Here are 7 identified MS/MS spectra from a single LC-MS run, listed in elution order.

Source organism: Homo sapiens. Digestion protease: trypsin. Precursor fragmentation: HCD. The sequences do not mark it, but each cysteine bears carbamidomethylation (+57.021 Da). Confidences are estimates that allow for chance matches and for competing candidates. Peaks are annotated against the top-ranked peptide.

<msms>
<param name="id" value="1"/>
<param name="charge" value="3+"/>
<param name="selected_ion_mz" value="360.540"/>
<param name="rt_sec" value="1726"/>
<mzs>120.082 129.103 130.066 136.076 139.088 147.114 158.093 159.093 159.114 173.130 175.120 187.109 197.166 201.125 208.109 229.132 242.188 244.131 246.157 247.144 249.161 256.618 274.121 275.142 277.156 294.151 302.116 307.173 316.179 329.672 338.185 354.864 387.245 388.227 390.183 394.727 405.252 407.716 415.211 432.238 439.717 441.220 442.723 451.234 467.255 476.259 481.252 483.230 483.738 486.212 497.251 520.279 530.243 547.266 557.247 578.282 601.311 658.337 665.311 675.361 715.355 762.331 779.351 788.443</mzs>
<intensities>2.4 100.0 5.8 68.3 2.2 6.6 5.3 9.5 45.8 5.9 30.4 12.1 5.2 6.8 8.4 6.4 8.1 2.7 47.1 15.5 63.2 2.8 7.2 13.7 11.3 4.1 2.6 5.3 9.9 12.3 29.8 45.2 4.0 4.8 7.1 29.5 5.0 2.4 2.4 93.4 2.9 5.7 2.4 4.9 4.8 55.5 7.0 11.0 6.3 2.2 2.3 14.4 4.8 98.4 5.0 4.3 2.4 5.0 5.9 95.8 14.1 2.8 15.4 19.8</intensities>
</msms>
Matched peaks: 175.120 -> y1 +R, 246.157 -> y2 +A, 432.238 -> y3 +W, 547.266 -> y4 +D, 675.361 -> y5 +K, 338.185 -> y5²⁺, 788.443 -> y6 +L, 394.727 -> y6²⁺, 476.259 -> y7²⁺ +Y, 405.252 -> b3 +KYL, 158.093 -> y1-NH3, 229.132 -> y2-NH3, 415.211 -> y3-NH3, 208.109 -> y3-NH3²⁺, 530.243 -> y4-NH3, 658.337 -> y5-NH3, 329.672 -> y5-NH3²⁺, 467.255 -> y7-H2O²⁺, 275.142 -> b2-NH3, 387.245 -> b3-H2O, 388.227 -> b3-NH3, 316.179 -> b5-NH3²⁺, 354.864 -> precursor-NH3³⁺, 242.188 -> int(LK), 244.131 -> int(KD), 249.161 -> int(YL-CO), 274.121 -> int(DW-CO), 277.156 -> int(YL), 302.116 -> int(DW), 520.279 -> int(YLKD), 136.076 -> immonium Y, 159.093 -> immonium W
Interpretation: KYLKDWAR
Estimated confidence: confident, 99%
Likely interfering peptide: LSVNSHFM(ox)K, 3+, precursor 360.19. Ions: 147.114 -> y1, 201.125 -> b2, 294.151 -> y2, 441.220 -> y3, 578.282 -> y4, 665.311 -> y5, 779.351 -> y6

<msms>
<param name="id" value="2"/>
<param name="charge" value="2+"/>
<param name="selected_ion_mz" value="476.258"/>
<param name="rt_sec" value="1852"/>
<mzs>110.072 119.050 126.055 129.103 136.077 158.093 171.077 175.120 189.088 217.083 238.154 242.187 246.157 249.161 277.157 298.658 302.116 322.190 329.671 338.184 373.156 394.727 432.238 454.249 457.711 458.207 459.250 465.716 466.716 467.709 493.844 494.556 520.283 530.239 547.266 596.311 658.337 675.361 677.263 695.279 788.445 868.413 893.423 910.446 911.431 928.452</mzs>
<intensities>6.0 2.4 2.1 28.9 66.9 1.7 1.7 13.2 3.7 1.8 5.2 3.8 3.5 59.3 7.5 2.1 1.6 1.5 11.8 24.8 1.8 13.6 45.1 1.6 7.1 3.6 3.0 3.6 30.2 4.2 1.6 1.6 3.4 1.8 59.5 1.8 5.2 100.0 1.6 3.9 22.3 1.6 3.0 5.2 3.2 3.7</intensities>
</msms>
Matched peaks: 175.120 -> y1 +R, 246.157 -> y2 +A, 432.238 -> y3 +W, 547.266 -> y4 +D, 675.361 -> y5 +K, 338.184 -> y5²⁺, 788.445 -> y6 +L, 394.727 -> y6²⁺, 277.157 -> b2 +YL, 520.283 -> b4 +KD, 158.093 -> y1-NH3, 530.239 -> y4-NH3, 658.337 -> y5-NH3, 329.671 -> y5-NH3²⁺, 249.161 -> a2, 242.187 -> int(LK), 302.116 -> int(DW), 373.156 -> int(DWA), 136.077 -> immonium Y
Interpretation: YLKDWAR
Estimated confidence: confident, 99%

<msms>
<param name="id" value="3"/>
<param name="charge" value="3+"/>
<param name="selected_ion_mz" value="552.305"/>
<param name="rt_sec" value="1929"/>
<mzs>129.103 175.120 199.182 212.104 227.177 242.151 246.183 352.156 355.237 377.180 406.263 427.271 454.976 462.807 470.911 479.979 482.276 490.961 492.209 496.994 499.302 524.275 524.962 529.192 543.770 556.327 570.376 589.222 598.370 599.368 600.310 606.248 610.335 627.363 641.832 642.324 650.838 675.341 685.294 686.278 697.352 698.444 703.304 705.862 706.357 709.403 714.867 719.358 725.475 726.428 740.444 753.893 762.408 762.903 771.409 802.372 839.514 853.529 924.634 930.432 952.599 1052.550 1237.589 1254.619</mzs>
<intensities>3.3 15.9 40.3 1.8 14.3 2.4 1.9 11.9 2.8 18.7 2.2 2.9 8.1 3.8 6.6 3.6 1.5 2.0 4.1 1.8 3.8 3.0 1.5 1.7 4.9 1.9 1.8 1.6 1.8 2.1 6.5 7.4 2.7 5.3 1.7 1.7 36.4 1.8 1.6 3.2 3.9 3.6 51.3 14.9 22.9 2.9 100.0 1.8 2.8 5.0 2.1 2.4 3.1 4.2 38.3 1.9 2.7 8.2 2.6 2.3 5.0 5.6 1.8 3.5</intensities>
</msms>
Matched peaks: 175.120 -> y1 +R, 377.180 -> y3 +SD, 492.209 -> y4 +D, 606.248 -> y5 +N, 703.304 -> y6 +P, 352.156 -> y6²⁺, 802.372 -> y7 +V, 930.432 -> y8 +Q, 543.770 -> y9²⁺ +R, 600.310 -> y10²⁺ +I, 650.838 -> y11²⁺ +T, 714.867 -> y12²⁺ +Q, 771.409 -> y13²⁺ +L, 227.177 -> b2 +IL, 355.237 -> b3 +Q, 725.475 -> b6 +TIR, 853.529 -> b7 +Q, 427.271 -> b7²⁺, 952.599 -> b8 +V, 589.222 -> y5-NH3, 685.294 -> y6-H2O, 686.278 -> y6-NH3, 641.832 -> y11-H2O²⁺, 642.324 -> y11-NH3²⁺, 705.862 -> y12-H2O²⁺, 706.357 -> y12-NH3²⁺, 762.408 -> y13-H2O²⁺, 762.903 -> y13-NH3²⁺, 199.182 -> a2, 212.104 -> int(PN), 242.151 -> int(LQ), 499.302 -> int(QTIR), 529.192 -> int(PNDSD)
Interpretation: ILQTIRQVPNDSDR
Estimated confidence: confident, 99%

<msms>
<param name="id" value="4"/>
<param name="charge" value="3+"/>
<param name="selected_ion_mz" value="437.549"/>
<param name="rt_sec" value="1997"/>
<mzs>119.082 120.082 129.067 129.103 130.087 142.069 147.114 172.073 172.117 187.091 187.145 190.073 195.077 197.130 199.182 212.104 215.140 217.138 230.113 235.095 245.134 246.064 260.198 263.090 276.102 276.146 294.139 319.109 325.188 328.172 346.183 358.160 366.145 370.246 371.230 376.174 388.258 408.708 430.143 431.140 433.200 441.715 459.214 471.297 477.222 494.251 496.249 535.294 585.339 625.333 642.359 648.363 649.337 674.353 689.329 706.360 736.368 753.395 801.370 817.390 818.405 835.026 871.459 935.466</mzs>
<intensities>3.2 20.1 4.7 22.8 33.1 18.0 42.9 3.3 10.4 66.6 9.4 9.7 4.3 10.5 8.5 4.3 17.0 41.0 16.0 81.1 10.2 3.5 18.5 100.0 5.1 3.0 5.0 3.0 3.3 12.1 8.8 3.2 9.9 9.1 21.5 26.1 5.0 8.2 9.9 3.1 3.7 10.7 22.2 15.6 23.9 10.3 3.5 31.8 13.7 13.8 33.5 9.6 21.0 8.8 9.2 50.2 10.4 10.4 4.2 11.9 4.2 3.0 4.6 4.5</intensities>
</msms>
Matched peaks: 147.114 -> y1 +K, 260.198 -> y2 +L, 388.258 -> y3 +Q, 535.294 -> y4 +M(ox), 649.337 -> y5 +N, 706.360 -> y6 +G, 935.466 -> y8 +TQ, 263.090 -> b2 +MM, 376.174 -> b3 +I, 477.222 -> b4 +T, 129.103 -> y1-H2O, 130.087 -> y1-NH3, 370.246 -> y3-H2O, 371.230 -> y3-NH3, 471.297 -> y4-CH4SO, 585.339 -> y5-CH4SO, 642.359 -> y6-CH4SO, 689.329 -> y6-NH3, 817.390 -> y7-NH3, 358.160 -> b3-H2O, 459.214 -> b4-H2O, 235.095 -> a2, 172.073 -> int(GN), 187.145 -> int(IT-CO), 197.130 -> int(IT-H2O), 212.104 -> int(TQ-H2O), 215.140 -> int(IT), 217.138 -> int(MI-CO), 230.113 -> int(TQ), 245.134 -> int(MI), 276.102 -> int(M(ox)Q), 319.109 -> int(GNM(ox)), 328.172 -> int(MIT-H2O), 346.183 -> int(MIT)
Interpretation: MMITQGNM(ox)QLK
Estimated confidence: confident, 99%

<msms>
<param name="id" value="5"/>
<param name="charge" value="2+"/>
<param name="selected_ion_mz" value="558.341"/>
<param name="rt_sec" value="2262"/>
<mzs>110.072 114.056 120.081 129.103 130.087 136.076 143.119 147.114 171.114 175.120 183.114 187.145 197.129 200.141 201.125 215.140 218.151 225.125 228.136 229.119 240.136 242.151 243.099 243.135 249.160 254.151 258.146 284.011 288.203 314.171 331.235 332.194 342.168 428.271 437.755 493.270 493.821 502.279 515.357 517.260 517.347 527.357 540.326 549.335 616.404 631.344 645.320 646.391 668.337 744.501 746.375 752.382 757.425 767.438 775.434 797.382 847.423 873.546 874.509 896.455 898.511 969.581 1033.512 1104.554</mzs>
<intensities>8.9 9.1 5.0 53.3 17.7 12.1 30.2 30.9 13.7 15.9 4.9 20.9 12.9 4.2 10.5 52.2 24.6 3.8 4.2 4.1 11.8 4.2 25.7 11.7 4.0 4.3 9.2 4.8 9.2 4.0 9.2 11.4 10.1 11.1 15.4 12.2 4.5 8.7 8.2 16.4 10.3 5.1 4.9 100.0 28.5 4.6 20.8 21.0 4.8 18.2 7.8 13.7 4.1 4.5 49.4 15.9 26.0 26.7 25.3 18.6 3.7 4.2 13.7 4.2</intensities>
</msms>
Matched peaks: 147.114 -> y1 +K, 218.151 -> y2 +A, 331.235 -> y3 +L, 515.357 -> y5 +LA, 616.404 -> y6 +T, 744.501 -> y7 +K, 873.546 -> y8 +E, 493.821 -> y9²⁺ +L, 243.135 -> b2 +EL, 129.103 -> y1-H2O, 130.087 -> y1-NH3, 200.141 -> y2-H2O, 201.125 -> y2-NH3, 428.271 -> y8-H2O²⁺, 225.125 -> b2-H2O, 767.438 -> b7-H2O, 215.140 -> a2, 549.335 -> precursor-H2O²⁺
Interpretation: ELEKTLALAK
Estimated confidence: confident, 99%

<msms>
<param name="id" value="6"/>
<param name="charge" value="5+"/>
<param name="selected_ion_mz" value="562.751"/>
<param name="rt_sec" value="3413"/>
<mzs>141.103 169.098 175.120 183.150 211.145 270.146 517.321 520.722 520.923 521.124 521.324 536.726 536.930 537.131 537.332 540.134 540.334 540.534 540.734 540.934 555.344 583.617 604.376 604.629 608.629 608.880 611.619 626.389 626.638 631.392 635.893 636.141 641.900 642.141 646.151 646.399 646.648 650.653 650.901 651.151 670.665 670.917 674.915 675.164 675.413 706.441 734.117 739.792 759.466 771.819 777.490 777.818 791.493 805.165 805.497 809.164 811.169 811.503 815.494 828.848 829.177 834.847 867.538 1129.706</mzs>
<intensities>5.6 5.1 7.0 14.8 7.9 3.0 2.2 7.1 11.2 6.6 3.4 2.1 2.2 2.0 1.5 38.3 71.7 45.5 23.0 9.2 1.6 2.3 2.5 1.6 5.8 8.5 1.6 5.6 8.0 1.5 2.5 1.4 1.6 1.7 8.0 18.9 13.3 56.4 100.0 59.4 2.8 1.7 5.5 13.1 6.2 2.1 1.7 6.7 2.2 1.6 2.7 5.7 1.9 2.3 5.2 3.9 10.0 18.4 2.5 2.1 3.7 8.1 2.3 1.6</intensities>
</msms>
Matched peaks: 175.120 -> y1 +R, 739.792 -> y17³⁺, 777.490 -> y18³⁺ +L, 811.169 -> y19³⁺ +T, 834.847 -> y20³⁺ +A, 520.722 -> y21⁵⁺ +P, 540.134 -> y22⁵⁺ +P, 211.145 -> b2 +LP, 811.503 -> b14²⁺, 646.399 -> b12-H2O²⁺, 183.150 -> a2, 520.923 -> y21⁵⁺ M+1, 521.124 -> y21⁵⁺ M+2, 521.324 -> y21⁵⁺ M+3, 540.334 -> y22⁵⁺ M+1, 540.534 -> y22⁵⁺ M+2, 540.734 -> y22⁵⁺ M+3, 777.818 -> y18³⁺ M+1
Interpretation: LPPATLTLKQFVRRQQVLLLYRR
Estimated confidence: probable, 90%

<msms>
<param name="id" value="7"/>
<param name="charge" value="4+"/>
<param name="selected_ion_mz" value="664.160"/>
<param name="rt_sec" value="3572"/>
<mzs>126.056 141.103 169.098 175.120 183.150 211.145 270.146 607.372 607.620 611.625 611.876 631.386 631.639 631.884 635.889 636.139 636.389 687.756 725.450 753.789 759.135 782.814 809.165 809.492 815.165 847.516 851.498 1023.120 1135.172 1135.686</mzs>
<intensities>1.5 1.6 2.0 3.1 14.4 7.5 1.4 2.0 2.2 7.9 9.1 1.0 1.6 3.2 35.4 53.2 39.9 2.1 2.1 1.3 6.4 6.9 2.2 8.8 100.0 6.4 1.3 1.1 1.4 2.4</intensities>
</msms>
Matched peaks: 175.120 -> y1 +R, 687.756 -> y16³⁺, 725.450 -> y17³⁺ +L, 759.135 -> y18³⁺ +T, 782.814 -> y19³⁺ +A, 815.165 -> y20³⁺ +P, 611.625 -> y20⁴⁺, 847.516 -> y21³⁺ +P, 635.889 -> y21⁴⁺, 211.145 -> b2 +LP, 851.498 -> y13-NH3²⁺, 183.150 -> a2, 141.103 -> int(PA-CO), 169.098 -> int(PA), 270.146 -> int(PAT), 611.876 -> y20⁴⁺ M+1, 636.139 -> y21⁴⁺ M+1, 636.389 -> y21⁴⁺ M+2
Interpretation: LPPATLTLKQFVRRQQVLLLYR
Estimated confidence: probable, 90%